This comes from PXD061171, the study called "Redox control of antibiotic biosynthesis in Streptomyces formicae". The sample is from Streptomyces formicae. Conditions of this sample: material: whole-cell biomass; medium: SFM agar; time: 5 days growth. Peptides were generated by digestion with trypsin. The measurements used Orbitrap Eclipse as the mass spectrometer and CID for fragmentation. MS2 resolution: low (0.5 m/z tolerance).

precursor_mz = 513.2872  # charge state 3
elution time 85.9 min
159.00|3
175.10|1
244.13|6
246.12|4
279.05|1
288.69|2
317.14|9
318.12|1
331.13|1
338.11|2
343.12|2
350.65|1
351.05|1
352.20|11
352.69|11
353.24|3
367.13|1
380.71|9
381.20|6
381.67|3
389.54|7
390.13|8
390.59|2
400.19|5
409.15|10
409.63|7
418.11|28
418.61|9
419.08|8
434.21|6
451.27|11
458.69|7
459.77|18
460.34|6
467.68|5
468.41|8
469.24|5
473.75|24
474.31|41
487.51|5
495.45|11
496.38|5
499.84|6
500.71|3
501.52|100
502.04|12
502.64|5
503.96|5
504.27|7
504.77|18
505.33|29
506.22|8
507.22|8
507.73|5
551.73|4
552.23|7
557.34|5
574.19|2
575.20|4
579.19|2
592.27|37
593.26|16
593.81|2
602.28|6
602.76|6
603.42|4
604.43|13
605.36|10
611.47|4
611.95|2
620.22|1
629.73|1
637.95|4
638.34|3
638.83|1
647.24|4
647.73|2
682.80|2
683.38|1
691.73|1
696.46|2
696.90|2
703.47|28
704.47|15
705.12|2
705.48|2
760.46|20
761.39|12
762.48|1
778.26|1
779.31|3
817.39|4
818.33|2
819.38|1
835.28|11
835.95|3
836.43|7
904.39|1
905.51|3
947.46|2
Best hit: [TMTpro]-WLVGWSSTAAR (prob. 99%)
Modifications: a TMTpro tag on the N-terminus
Elemental formula: C65[13C]7H109N17[15N]2O18
Theoretical neutral mass: 1536.8374 Da
Bonds covered: 7 of 10
Species: Streptomyces formicae
Precursor neutral mass: 1536.840 Da
Peak assignments: 246.12 [y2]; 317.14 [y3]; 380.71 [y7-H2O++ or b4++]; 400.19 [y4-H2O]; 409.15 [y8-H2O++]; 418.61 [y8++]; 473.75 [b5++]; 505.33 [y5]; 506.22 [y5 isotope]; 592.27 [y6]; 593.26 [y6 isotope]; 604.43 [b2]; 703.47 [b3]; 704.47 [b3 isotope]; 760.46 [b4]; 761.39 [b4 isotope]; 835.28 [y8]